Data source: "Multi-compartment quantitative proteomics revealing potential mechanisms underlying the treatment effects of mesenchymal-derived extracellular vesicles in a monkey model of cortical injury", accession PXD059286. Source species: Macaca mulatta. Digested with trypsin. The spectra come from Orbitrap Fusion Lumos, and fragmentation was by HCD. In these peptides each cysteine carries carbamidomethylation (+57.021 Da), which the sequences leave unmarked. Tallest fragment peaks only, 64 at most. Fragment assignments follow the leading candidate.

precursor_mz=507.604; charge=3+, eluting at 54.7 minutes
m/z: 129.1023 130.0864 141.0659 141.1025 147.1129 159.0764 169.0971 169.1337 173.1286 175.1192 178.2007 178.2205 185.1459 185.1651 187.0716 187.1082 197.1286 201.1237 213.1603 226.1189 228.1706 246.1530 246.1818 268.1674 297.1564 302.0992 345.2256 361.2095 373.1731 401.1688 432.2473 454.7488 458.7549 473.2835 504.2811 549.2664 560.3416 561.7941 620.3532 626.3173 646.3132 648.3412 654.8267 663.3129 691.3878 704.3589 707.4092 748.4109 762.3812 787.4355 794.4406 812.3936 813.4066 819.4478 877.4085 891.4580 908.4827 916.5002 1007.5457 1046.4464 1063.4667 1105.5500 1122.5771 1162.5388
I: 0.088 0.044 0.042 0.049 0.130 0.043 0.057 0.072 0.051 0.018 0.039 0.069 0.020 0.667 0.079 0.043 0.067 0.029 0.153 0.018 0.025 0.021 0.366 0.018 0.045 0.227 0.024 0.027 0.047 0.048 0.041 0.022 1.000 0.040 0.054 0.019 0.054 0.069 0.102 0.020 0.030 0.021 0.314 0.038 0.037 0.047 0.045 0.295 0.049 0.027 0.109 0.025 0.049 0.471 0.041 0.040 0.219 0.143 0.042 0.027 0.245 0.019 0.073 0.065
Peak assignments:
147.11  y1
246.18  y2
361.21  y3
432.25  y4
560.34  y5
707.41  y6
794.44  y7
908.48  y8
454.75  y8++
1007.55  y9
504.28  y9++
1122.58  y10
561.79  y10++
626.32  y11++
654.83  y12++
704.36  y13++
213.16  b2
129.10  y1-H2O
130.09  y1-NH3
228.17  y2-H2O
891.46  y8-NH3
1105.55  y10-NH3
646.31  y12-NH3++
185.17  a2
302.10  int. GED
401.17  int. VGED
Top hit: LVGEDVNSFKADVK - 0.99
Mods: none
Elemental formula: C67H109N17O23
Calculated monoisotopic mass: 1519.7882 Da
Share of listed intensity explained: 46%
Bond coverage: 13 of 13
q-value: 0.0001
Measured neutral mass: 1519.790 Da
Residues whose order the peaks leave open: none